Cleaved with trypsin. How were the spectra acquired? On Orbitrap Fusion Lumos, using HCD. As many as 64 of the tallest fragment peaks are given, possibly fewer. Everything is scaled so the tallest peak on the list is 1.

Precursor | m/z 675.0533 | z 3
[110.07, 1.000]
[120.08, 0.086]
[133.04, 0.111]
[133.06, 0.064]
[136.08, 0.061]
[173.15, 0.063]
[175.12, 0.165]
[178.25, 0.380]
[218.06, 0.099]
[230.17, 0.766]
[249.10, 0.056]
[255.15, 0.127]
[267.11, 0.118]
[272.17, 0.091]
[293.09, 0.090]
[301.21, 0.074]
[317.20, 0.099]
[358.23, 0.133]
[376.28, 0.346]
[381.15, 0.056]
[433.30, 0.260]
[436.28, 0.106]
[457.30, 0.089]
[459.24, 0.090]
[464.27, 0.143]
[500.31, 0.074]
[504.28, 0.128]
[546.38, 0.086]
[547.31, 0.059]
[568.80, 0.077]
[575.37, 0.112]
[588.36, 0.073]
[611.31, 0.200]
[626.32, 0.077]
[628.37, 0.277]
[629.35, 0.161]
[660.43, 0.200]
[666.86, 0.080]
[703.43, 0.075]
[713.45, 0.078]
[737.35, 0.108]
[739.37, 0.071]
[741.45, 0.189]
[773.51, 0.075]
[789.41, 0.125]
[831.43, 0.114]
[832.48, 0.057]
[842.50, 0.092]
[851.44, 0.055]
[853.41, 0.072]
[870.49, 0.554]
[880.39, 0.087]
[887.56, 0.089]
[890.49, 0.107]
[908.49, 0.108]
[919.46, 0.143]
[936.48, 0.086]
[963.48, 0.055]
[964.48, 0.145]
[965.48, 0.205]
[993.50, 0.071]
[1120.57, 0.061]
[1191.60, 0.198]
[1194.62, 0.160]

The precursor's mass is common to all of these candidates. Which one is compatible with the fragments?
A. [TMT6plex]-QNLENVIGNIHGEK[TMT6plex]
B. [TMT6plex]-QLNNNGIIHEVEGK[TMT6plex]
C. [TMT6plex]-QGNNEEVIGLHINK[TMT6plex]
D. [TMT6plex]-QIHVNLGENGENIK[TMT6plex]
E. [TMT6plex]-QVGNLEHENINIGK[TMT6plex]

[TMT6plex]-QVGNLEHENINIGK[TMT6plex], candidate E. b and y ions that find a matching peak: 2 for A, 3 for B, 2 for C, 2 for D and 13 for E.

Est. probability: 0.99
Identified fragments:
- Imm-H, 110.07
- cleaved tag, 230.17
- b1, 358.23
- y1, 376.28
- int. HEN, 381.15
- y2, 433.30
- b2, 457.30
- b7++, 504.28
- y3, 546.38
- b8++, 568.80
- b4, 628.37
- y4, 660.43
- a5, 713.45
- b5, 741.45
- y5, 773.51
- a6, 842.50
- b6, 870.49
- y6, 887.56